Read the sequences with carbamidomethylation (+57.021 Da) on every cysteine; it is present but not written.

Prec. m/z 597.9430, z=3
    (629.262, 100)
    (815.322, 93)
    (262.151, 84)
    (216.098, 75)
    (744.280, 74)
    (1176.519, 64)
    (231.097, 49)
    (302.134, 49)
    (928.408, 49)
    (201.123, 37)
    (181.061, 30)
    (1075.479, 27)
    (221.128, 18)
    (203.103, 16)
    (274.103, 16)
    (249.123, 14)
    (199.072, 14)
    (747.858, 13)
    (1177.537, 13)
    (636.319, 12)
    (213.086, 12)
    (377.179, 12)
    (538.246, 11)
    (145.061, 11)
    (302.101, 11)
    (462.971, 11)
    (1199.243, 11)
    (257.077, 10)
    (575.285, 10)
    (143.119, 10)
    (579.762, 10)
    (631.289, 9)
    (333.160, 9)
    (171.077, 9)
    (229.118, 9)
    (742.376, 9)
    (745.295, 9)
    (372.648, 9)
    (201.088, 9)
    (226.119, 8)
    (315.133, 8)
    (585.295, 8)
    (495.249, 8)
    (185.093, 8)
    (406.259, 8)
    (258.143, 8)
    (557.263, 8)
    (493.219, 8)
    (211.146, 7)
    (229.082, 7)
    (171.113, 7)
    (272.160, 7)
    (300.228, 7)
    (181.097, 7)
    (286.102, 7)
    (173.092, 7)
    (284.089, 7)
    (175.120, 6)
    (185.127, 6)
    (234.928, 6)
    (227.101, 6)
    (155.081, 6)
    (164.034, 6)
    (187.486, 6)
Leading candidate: SQTEAVTFLAN[+0.9840]HDDSR
Reliability: 0.99
Formula: C74H114N22O30; Monoisotopic mass: 1790.8071 Da; Precursor error: +0.0 ppm; Explained intensity: 72%; Backbone bonds with an ion: 10 of 15; Protein match: Polymerase delta-interacting protein 2 (POLDIP2, Q9Y2S7); Protein positions: 150-165; Observed mass: 1790.807 Da; Residues whose order the peaks leave open: S1-Q2, T3-V6, H12-D13
Interpreted peaks:
175.12,y1
262.15,y2
377.18,y3
629.26,y5
315.13,y5^2+
744.28,y6
372.65,y6^2+
815.32,y7
928.41,y8
1075.48,y9
538.25,y9^2+
1176.52,y10
216.10,b2
579.76,y10-18^2+
199.07,b2-17
143.12,int AV-28
171.11,int AV
173.09,int EA-28
185.13,int LA
201.09,int EA
201.12,int VT
203.10,int TE-28
213.09,int TE-18
221.13,int TF-28
231.10,int TE
249.12,int TF
272.16,int AVT
302.13,int TEA

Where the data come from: The sample was obtained from Homo sapiens. Conditions of this sample: strain: U2OS; material: whole cell lysate; method: SILAC (light vs heavy arginine), Q Exactive Top10 DDA. The protease here was trypsin. These are HCD spectra.